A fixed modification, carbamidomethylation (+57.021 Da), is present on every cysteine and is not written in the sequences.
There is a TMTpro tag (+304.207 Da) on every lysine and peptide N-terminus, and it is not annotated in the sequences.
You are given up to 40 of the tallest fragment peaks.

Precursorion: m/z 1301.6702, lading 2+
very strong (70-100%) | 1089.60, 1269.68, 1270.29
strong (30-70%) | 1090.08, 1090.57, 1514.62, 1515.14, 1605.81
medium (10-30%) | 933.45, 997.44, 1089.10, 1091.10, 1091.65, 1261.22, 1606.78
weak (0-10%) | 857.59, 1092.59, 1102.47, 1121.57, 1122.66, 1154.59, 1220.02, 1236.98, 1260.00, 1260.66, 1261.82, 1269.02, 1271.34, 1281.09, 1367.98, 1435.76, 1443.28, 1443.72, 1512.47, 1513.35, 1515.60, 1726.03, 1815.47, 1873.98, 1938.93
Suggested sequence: ETM(+15.99)LSDGLNSLTYQVLDVQR
Chance of being right: 90%
PTMs: oxidation on M3
Calculated mass: 2601.3281 Da
Precursor mass error: -0.9 ppm
Share of listed intensity explained: 16%
Fragment matches:
  857.59 y7
  997.44 b6
  1121.57 y9
  1122.66 y9 isotope
  1435.76 y12
  1605.81 y14
  1606.78 y14 isotope
  1873.98 b14

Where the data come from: Biological source: Macaca mulatta. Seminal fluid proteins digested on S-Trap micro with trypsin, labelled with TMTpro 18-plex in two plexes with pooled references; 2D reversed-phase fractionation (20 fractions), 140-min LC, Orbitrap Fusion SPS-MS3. Experimental condition: run type: fraction series; material: seminal fluid; mixed conditions: pre-THC, moderate THC, heavy THC and post-discontinuation samples plus pooled reference. Proteolytic enzyme: trypsin. Acquisition was done on Orbitrap Fusion. Fragment tolerance: 0.5 m/z.